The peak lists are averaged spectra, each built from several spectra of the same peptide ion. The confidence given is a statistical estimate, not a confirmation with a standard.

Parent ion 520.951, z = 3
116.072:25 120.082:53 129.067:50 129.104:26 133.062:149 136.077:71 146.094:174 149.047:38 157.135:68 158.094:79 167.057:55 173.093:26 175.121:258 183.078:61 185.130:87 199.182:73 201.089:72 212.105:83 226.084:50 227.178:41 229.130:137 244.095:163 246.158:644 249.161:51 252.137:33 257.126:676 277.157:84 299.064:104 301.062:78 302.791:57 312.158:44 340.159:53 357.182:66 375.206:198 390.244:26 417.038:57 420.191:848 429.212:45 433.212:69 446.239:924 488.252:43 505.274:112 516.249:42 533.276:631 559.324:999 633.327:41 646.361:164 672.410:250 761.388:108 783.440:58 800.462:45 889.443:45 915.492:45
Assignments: y1 (175.121); y2 (246.158); y3 (375.206); y4 (446.239); y5 (559.324); y6 (672.410); y7 (800.462); y8 (915.492); b1 (129.067); b2 (257.126); b3 (420.191); b4 (533.276); b5 (646.361); b6 (761.388); b7 (889.443); y1-NH3 (158.094); y4-NH3 (429.212); y7-NH3 (783.440); b4-NH3 (516.249); a2 (229.130); a4 (505.274); int(LA-CO) (157.135); int(AE-CO) (173.093); int(AE-H2O) (183.078); int(LA) (185.130); int(LI-CO) (199.182); int(AE) (201.089); int(LI) (227.178); int(DQ) (244.095); int(YL-CO) (249.161); int(YL) (277.157); int(IDQ) (357.182); int(YLI) (390.244); Y immonium (136.077)
Leading candidate: (+57.02)-AQYLIDQLLAEAR (0.99)
Modifications: carbamidomethylation on the N-terminus | Monoisotopic mass: 1559.8308 Da | Share of listed intensity explained: 85% | Backbone bonds with an ion: 12 of 12 | Organism: Escherichia coli | Residues whose order the peaks leave open: none

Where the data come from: Sampled organism(s): Escherichia coli. The method of fragmentation was HCD.